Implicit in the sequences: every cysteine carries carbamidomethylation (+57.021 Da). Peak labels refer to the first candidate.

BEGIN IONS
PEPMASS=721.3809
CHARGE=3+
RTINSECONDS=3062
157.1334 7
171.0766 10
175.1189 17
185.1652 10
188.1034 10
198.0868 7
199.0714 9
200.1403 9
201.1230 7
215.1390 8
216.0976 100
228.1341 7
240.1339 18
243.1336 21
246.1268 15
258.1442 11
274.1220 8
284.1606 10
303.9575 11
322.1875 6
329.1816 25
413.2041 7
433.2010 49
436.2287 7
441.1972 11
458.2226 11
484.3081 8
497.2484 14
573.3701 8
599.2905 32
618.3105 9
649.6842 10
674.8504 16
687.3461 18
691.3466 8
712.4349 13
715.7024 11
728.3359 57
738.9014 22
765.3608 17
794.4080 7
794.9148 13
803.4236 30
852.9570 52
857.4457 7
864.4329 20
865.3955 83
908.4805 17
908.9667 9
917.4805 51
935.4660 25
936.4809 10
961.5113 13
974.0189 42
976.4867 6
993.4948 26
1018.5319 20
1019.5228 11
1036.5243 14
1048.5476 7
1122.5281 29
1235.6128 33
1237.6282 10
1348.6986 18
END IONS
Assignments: 175.12 is y1 +R, 322.19 is y2 +F, 436.23 is y3 +N, 599.29 is y4 +Y, 728.34 is y5 +E, 865.40 is y6 +H, 433.20 is y6 2+, 993.49 is y7 +K, 497.25 is y7 2+, 1122.53 is y8 +E, 1235.61 is y9 +L, 618.31 is y9 2+, 1348.70 is y10 +L, 674.85 is y10 2+, 738.90 is y11 2+ +K, 803.42 is y12 2+ +E, 852.96 is y13 2+ +V, 917.48 is y14 2+ +E, 974.02 is y15 2+ +L, 649.68 is y15 3+, 216.10 is b2 +TN, 329.18 is b3 +L, 458.22 is b4 +E, 794.91 is y12-NH3 2+, 908.48 is y14-H2O 2+, 908.97 is y14-NH3 2+, 198.09 is b2-H2O, 199.07 is b2-NH3, 441.20 is b4-NH3, 188.10 is a2, 715.70 is prec-NH3 3+, 200.14 is int(NL-CO), 215.14 is int(LE-CO), 228.13 is int(NL), 240.13 is int(EK-H2O), 243.13 is int(LE), 258.14 is int(EK)
Potential peptides:
  TNLEVEKLLEKHEYNFR (confidence 0.99)
Mods: none; Calculated monoisotopic mass: 2161.1168 Da; Precursor mass error: +1.9 ppm; Order not fixed by the main ion series: T1-N2
Likely also present: VLDRPGPPEGPLAVSDVTSEK, 3+, precursor 721.71. Ions: 765.36 is y7, 864.43 is y8, 935.47 is y9, 961.51 is b9, 1018.53 is b10, 1048.55 is y10

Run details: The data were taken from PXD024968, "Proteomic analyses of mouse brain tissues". Taxon: Mus musculus. Tissue proteins run briefly into an SDS-PAGE gel, single band excised, trypsin digested; label-free shotgun LC-MS/MS on a Q Exactive HF; Mascot search against mouse SwissProt. Proteins were cut into peptides with trypsin. Mass spectrometer: Q Exactive HF. Fragmentation method: HCD.